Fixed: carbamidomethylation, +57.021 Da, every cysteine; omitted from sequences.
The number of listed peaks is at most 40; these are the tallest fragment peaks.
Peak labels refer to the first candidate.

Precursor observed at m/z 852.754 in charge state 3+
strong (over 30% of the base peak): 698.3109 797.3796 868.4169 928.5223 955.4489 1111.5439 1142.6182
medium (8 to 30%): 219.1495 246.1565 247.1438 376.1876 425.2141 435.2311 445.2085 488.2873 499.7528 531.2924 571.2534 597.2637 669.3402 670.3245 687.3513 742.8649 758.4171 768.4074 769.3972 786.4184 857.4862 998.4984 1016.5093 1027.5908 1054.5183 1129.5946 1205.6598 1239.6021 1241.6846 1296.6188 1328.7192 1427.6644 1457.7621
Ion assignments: 425.21 is y3+ | 597.26 is y5+ | 698.31 is y6+ | 797.38 is y7+ | 868.42 is y8+ | 955.45 is y9+ | 1054.52 is y10+ | 1111.54 is y11+ | 1239.60 is y12+ | 1296.62 is y13+ | 1427.66 is y14+ | 687.35 is b7+ | 786.42 is b8+ | 1016.51 is b10+ | 1129.59 is b11+ | 571.25 is b6-NH3+ | 669.34 is b7-H2O+ | 670.32 is b7-NH3+ | 768.41 is b8-H2O+ | 769.40 is b8-NH3+ | 998.50 is b10-H2O+
Peptide: QMGTGLVVTELMGQGVSAVTGDYSR
Est. probability: 99%
Also possible: none
Mods: none; Molecular formula: C107H178N30O38S2; Explained intensity: 58%; Bond coverage: 14 of 24; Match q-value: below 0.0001; From protein: Metalloprotease PmbA (pmbA, A0A6L9JWN0); Residues whose order the peaks leave open: Q1-V7, T9-E10, G21-D22, Y23-R25
Another precursor seems to contribute: FVESVDVAVNLGIDAR (2+, m/z 852.45): 246.16 is y2+ | 247.14 is b2+ | 376.19 is b3+ | 531.29 is y5+ | 758.42 is y7+ | 857.49 is y8+ | 928.52 is y9+ | 1027.59 is y10+ | 1142.62 is y11+ | 1241.68 is y12+ | 1328.72 is y13+ | 1457.76 is y14+

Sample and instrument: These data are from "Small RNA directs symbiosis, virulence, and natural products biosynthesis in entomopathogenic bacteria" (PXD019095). organism=Photorhabdus laumondii. The enzyme used for digestion was trypsin. Mass spectrometer used: Q Exactive.